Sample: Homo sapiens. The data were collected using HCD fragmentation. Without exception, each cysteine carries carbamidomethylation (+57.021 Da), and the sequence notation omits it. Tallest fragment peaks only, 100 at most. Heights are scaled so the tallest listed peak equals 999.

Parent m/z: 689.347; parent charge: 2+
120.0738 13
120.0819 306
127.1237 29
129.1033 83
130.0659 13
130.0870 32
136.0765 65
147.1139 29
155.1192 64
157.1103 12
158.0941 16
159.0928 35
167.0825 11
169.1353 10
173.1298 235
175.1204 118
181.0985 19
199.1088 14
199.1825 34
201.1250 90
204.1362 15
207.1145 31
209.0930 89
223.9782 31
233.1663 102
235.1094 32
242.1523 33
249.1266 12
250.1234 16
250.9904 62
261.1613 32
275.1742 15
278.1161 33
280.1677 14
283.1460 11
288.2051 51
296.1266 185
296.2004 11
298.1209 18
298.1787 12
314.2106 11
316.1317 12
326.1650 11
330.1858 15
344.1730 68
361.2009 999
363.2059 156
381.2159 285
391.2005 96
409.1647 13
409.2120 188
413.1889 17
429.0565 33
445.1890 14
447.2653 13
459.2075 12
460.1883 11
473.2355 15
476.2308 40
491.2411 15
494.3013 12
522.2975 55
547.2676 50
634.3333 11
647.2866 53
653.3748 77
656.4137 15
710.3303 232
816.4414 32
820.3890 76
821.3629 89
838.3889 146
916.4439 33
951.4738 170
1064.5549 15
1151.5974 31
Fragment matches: 175.1204 -> y1 +R; 361.2009 -> y2 +W; 476.2308 -> y3 +D; 547.2676 -> y4 +A; 710.3303 -> y5 +Y; 838.3889 -> y6 +Q; 951.4738 -> y7 +L; 1064.5549 -> y8 +L; 1151.5974 -> y9 +S; 157.1103 -> y1-H2O; 158.0941 -> y1-NH3; 344.1730 -> y2-NH3; 459.2075 -> y3-NH3; 820.3890 -> y6-H2O; 821.3629 -> y6-NH3; 209.0930 -> b2-H2O; 296.1266 -> b3-H2O; 409.2120 -> b4-H2O; 522.2975 -> b5-H2O; 199.1088 -> a2; 173.1298 -> int. SL-CO; 201.1250 -> int. SL; 207.1145 -> int. YA-CO; 235.1094 -> int. YA; 242.1523 -> int. LQ; 280.1677 -> int. PSL-H2O; 296.2004 -> int. SLL-H2O; 298.1787 -> int. PSL; 314.2106 -> int. SLL; 136.0765 -> Imm-Y; 159.0928 -> Imm-W
Peptide matches: {"EPSLLQYADWR": 0.99}
Modifications: none
Intensity explained: 62%
Cleavages seen: 9 of 10
Source protein: 1-aminocyclopropane-1-carboxylate synthase-like protein 1 (ACCS, Q96QU6)